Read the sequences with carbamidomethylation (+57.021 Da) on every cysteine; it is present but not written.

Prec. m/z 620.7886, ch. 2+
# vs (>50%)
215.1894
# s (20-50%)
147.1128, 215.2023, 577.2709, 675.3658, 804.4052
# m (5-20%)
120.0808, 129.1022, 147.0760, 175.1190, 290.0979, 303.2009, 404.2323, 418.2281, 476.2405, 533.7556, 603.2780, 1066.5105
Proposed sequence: SDSFEEKDGVK
Probability correct: 90%
Other possibilities: SSDFEEKDGVK, 5%
The order of two neighbouring residues is in doubt.
Elemental formula: C52H81N13O22 | Calculated mass: 1239.5619 Da | Backbone bonds with an ion: 7 of 10 | Precursor neutral mass: 1239.563 Da | Order not shown by the fragments: D2-S3, E6-K7, G9-V10
What each peak is for the first candidate:
120.0808 → F immonium
129.1022 → y1-H2O+
147.1128 → y1+
290.0979 → b3+
303.2009 → y3+
418.2281 → y4+
476.2405 → y8++
577.2709 → y10++
675.3658 → y6+
804.4052 → y7+

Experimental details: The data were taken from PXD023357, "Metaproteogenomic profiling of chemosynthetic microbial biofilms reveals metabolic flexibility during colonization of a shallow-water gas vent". Sample details: organism: microbial mat metagenome (Epsilon- and Gammaproteobacteria); material: filamentous microbial biofilm; setting: shallow-water marine gas vent, about 3 m depth; extract: total protein, Laemmli buffer and urea, in-gel trypsin digest; method: label-free nanoLC-MS/MS, C18, Q Exactive HF, data-dependent acquisition. Digest: trypsin.